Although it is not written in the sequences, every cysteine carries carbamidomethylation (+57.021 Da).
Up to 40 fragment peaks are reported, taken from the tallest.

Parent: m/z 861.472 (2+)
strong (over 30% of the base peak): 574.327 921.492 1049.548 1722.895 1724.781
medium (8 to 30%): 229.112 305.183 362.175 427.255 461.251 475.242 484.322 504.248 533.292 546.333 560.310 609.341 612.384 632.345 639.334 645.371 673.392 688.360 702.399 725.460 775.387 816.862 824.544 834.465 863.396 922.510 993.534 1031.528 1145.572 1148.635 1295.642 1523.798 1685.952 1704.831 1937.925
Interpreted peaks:
mz,ion
305.183,y3 +GTK
533.292,y5 +DL
834.465,y8 +STI
921.492,y9 +S
461.251,y9^2+
1049.548,y11 +GA
1148.635,y12 +V
1523.798,y15 +IDF
427.255,b4
574.327,b5 +F
673.392,b6 +V
1031.528,y11-H2O
639.334,y13-H2O^2+
546.333,a5
362.175,DFV internal
Leading candidate: VVIDFVGASSTIDLGTK, probability 99%
PTMs: none
Molecular formula: C77H128N18O26
Calculated mass: 1720.9247 Da
Cleavages seen: 8 of 16
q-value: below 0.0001
Protein: alcohol dehydrogenase (SAMN05444388_11243, A0A1M5TUD4)
Organism: Flavobacterium johnsoniae
Precursor neutral mass: 1720.929 Da
Stretches of unproven order: I3-D4, G7-A8, S10-I12, D13-L14, G15-K17

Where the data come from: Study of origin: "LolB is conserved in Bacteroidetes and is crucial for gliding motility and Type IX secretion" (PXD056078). The sample was obtained from Flavobacterium johnsoniae. Protein cleavage by trypsin. Instrument of acquisition: timsTOF Pro.